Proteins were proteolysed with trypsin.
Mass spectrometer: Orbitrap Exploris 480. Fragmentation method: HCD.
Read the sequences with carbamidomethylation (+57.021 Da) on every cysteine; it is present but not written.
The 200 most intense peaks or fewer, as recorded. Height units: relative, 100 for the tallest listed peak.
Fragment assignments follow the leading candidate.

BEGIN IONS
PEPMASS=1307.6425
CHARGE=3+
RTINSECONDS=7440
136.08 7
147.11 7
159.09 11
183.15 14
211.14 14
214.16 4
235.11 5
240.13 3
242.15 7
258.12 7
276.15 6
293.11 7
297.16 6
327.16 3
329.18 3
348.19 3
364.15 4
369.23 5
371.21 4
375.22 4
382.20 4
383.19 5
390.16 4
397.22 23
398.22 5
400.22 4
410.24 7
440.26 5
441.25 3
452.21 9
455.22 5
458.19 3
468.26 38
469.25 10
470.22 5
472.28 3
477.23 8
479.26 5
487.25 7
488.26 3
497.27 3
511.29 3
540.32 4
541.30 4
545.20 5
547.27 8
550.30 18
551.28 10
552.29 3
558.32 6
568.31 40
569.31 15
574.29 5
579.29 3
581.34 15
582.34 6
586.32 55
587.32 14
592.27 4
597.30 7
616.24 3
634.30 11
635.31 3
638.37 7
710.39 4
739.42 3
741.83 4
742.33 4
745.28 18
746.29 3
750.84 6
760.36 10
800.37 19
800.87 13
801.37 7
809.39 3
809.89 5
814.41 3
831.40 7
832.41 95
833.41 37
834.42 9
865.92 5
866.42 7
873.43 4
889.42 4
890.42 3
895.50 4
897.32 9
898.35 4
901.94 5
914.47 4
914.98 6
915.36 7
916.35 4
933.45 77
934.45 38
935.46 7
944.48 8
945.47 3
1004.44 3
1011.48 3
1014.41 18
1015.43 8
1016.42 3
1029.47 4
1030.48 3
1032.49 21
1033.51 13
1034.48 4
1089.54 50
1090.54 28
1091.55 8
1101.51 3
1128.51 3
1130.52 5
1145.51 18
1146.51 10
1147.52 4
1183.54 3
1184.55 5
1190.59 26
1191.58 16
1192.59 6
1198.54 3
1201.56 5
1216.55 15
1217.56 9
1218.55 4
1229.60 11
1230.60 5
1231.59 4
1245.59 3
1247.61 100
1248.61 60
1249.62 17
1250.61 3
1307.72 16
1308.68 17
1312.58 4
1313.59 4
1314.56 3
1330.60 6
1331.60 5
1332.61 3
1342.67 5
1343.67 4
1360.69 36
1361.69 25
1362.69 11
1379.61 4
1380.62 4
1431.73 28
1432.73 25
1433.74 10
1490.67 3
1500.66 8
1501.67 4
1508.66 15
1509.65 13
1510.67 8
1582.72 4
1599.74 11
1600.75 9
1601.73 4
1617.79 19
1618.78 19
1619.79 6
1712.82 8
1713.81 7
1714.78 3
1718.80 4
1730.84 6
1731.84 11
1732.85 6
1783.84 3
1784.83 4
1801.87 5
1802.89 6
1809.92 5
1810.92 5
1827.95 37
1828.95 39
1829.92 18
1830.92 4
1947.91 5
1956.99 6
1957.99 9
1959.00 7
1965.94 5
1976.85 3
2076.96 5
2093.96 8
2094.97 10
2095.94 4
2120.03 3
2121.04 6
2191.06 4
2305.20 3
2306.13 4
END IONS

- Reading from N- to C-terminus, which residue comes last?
  Lysine (K).

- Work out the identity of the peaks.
  * 136.08 = immonium Y
* 147.11 = y1
* 159.09 = immonium W
* 183.15 = int. PI-CO
* 211.14 = int. PI
* 214.16 = a2
* 235.11 = int. AY
* 242.15 = b2
* 258.12 = int. WA
* 276.15 = y2
* 293.11 = int. YE
* 329.18 = b3
* 348.19 = int. IAY
* 364.15 = int. AYE
* 371.21 = int. IWA
* 375.22 = y3
* 382.20 = b4-H2O
* 383.19 = b4-NH3
* 390.16 = int. YEP
* 397.22 = int. PIW
* 398.22 = int. PIW+i
* 400.22 = b4
* 458.19 = int. PTSGD
* 468.26 = int. PIWA
* 470.22 = b5-NH3
* 477.23 = int. IAYE
* 487.25 = b5
* 488.26 = b5+i
* 545.20 = int. PDCAT
* 547.27 = y5
* 558.32 = a6
* 568.31 = b6-H2O
* 569.31 = b6-H2O+i
* 586.32 = b6
* 587.32 = b6+i
* 616.24 = int. PDCATA
* 634.30 = y6
* 635.31 = y6+i
* 638.37 = int. PIWAIG
* 814.41 = y8-H2O
* 832.41 = y8
* 833.41 = y8+i
* 834.42 = y8+2i
* 914.47 = y18²⁺
* 914.98 = y18²⁺+i
* 933.45 = y9
* 934.45 = y9+i
* 935.46 = y9+2i
* 1029.47 = b10
* 1030.48 = b10+i
* 1089.54 = y11
* 1090.54 = y11+i
* 1091.55 = y11+2i
* 1130.52 = b11
* 1183.54 = b12-H2O
* 1190.59 = y12
* 1191.58 = y12+i
* 1192.59 = y12+2i
* 1201.56 = b12
* 1229.60 = y13-H2O
* 1230.60 = y13-H2O+i
* 1247.61 = y13
* 1248.61 = y13+i
* 1249.62 = y13+2i
* 1250.61 = y13+3i
* 1312.58 = b13-H2O
* 1313.59 = b13-NH3
* 1330.60 = b13
* 1331.60 = b13+i
* 1332.61 = b13+2i
* 1342.67 = y14-H2O
* 1343.67 = y14-H2O+i
* 1360.69 = y14
* 1361.69 = y14+i
* 1362.69 = y14+2i
* 1431.73 = y15
* 1432.73 = y15+i
* 1433.74 = y15+2i
* 1500.66 = b15-H2O
* 1501.67 = b15-H2O+i
* 1599.74 = b16-H2O
* 1600.75 = b16-H2O+i
* 1617.79 = y16
* 1618.78 = y16+i
* 1619.79 = y16+2i
* 1712.82 = b17-H2O
* 1713.81 = b17-H2O+i
* 1730.84 = b17
* 1731.84 = b17+i
* 1732.85 = b17+2i
* 1783.84 = b18-H2O
* 1801.87 = b18
* 1802.89 = b18+i
* 1809.92 = y18-H2O
* 1810.92 = y18-H2O+i
* 1827.95 = y18
* 1828.95 = y18+i
* 1947.91 = b19-NH3
* 1956.99 = y19
* 1957.99 = y19+i
* 1959.00 = y19+2i
* 2076.96 = b20-NH3
* 2093.96 = b20
* 2094.97 = b20+i
* 2120.03 = y20
* 2121.04 = y20+i
* 2191.06 = b21

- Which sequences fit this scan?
  QLSASVPDCATAESTVIAYEPIWAIGTGVTPTSGDVEK (prob. 0.99)

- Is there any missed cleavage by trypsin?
  No.

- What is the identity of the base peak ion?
  Peak at m/z 1247.61, assigned y13: the last 13 residues (GTGVTPTSGDVEK), charge 1+.

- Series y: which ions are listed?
  y1, y2, y3, y5, y6, y8, y9, y11, y12, y13, y14, y15, y16, y18, y19 and y20.

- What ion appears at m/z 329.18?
  m/z 329.18 = b3; the first 3 residues (QLS), charge 1+.